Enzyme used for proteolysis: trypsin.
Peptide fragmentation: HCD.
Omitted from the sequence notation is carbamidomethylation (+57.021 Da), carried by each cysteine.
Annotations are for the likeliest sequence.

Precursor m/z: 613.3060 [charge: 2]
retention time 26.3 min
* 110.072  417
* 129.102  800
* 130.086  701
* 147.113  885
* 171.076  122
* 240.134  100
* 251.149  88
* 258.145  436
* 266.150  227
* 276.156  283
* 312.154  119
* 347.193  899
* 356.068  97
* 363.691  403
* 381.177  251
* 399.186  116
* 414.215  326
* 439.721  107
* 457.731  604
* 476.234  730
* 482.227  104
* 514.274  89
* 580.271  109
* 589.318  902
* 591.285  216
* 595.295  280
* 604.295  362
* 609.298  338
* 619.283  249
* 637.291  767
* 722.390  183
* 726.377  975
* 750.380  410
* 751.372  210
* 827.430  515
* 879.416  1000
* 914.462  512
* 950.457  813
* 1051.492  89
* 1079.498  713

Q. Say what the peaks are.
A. y1 +K = 147.113; y2 +E = 276.156; y3 +A = 347.193; y4 +E = 476.234; y5 +L = 589.318; y6 +H = 726.377; y6++ = 363.691; y7 +T = 827.430; y7++ = 414.215; y8 +S = 914.462; y8++ = 457.731; y9++ +L = 514.274; b3 +[Gln->pyro-Glu]-QSL = 312.154; b4 +S = 399.186; b6 +TH = 637.291; b7 +L = 750.380; b8 +E = 879.416; b9 +A = 950.457; b10 +E = 1079.498; y1-H2O = 129.102; y1-NH3 = 130.086; y2-H2O = 258.145; b4-H2O = 381.177; b5-H2O = 482.227; b6-H2O = 619.283; a2 = 171.076; a6 = 609.298; precursor-H2O++ = 604.295; HL internal = 251.149; imm. H = 110.072

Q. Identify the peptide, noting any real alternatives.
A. [Gln->pyro-Glu]-QSLSTHLEAEK - firm, 99%

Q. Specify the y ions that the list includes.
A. y1, y2, y3, y4, y5, y6, y7, y8 and y9.

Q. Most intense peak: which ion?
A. m/z 879.416 is assigned as b8, that is, the first 8 residues (QSLSTHLE), charge 1+.